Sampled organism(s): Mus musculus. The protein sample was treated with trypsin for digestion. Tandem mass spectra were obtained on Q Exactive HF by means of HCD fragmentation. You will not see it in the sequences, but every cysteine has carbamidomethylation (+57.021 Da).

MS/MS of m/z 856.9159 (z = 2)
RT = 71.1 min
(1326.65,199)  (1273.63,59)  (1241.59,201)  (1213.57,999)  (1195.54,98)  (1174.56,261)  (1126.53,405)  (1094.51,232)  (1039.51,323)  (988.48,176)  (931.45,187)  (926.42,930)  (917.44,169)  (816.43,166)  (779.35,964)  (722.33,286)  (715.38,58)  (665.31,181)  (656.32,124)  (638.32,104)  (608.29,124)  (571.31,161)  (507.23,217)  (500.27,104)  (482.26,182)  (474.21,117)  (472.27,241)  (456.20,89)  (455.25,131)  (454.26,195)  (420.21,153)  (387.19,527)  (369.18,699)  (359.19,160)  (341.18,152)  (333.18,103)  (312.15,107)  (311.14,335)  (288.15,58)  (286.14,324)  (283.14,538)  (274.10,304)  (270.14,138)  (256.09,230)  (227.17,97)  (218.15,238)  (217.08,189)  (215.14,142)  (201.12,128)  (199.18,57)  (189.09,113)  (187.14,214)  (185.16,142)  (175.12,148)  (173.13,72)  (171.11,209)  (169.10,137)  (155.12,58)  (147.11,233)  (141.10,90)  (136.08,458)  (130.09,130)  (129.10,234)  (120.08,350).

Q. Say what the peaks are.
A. y13+ 1213.57, y9+ 779.35, y10+ 926.42, b4-H2O+ 369.18, b4+ 387.19, y12+ 1126.53, immonium F 120.08, b3+ 286.14, y11+ 1039.51, int GN[Deamidated]T 274.10, y8+ 722.33, a5+ 472.27, y2+ 218.15, y1-H2O+ 129.10, y1+ 147.11, int GN[Deamidated]T-H2O 256.09, y5+ 507.23, int TI-CO 187.14, b2+ 171.11, y14+ 1326.65, int N[Deamidated]T 217.08, b5-H2O+ 482.26, y7+ 665.31, a4+ 359.19, y4+ 420.21, int TI 215.14, int ISS-H2O 270.14, y1-NH3+ 130.09, y2-NH3+ 201.12, b7-H2O+ 656.32, y6+ 608.29, int TS 189.09, b5+ 500.27, y3+ 333.18, int ISS 288.15

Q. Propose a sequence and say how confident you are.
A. LGN[Deamidated]TISSLFGGGTSSDAK, firm

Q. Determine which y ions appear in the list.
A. y1, y2, y3, y4, y5, y6, y7, y8, y9, y10, y11, y12, y13 and y14.